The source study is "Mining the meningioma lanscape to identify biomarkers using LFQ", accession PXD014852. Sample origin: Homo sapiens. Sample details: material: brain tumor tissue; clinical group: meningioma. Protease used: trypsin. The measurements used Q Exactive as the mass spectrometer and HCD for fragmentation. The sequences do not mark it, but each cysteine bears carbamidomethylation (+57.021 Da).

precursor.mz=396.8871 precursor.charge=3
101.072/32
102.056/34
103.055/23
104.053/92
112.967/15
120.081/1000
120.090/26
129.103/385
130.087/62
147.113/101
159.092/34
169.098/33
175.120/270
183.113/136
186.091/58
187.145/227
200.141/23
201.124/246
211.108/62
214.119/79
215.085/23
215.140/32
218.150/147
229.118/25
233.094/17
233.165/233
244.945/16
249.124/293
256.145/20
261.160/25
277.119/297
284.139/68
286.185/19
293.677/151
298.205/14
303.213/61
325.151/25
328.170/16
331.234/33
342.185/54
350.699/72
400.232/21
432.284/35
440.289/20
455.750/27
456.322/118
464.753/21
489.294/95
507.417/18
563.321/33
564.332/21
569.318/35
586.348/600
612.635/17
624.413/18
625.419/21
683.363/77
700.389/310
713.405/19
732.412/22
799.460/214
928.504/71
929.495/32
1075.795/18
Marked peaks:
175.120	y1 +R
303.213	y2 +K
489.294	y3 +W
586.348	y4 +P
293.677	y4++
700.389	y5 +N
350.699	y5++
799.460	y6 +V
400.232	y6++
928.504	y7 +E
464.753	y7++
261.160	b2 +LF
286.185	y2-NH3
569.318	y4-NH3
683.363	y5-NH3
342.185	y5-NH3++
455.750	y7-H2O++
233.165	a2
201.124	int. EV-CO
211.108	int. EV-H2O
214.119	int. VN
229.118	int. EV
249.124	int. FE-CO
256.145	int. PW-CO
277.119	int. FE
284.139	int. PW
102.056	immonium E
120.081	immonium F
159.092	immonium W
First choice: LFEVNPWKR, 0.90
Modifications: none; Monoisotopic mass: 1187.6451 Da; Share of listed intensity explained: 70%; Bonds covered: 7 of 8; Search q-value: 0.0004; Source protein: Adipocyte plasma membrane-associated protein (APMAP, Q9HDC9); Position in protein: 172-180; Species: Homo sapiens; Neutral mass: 1187.639 Da; Peptide ends: one end was not made by the enzyme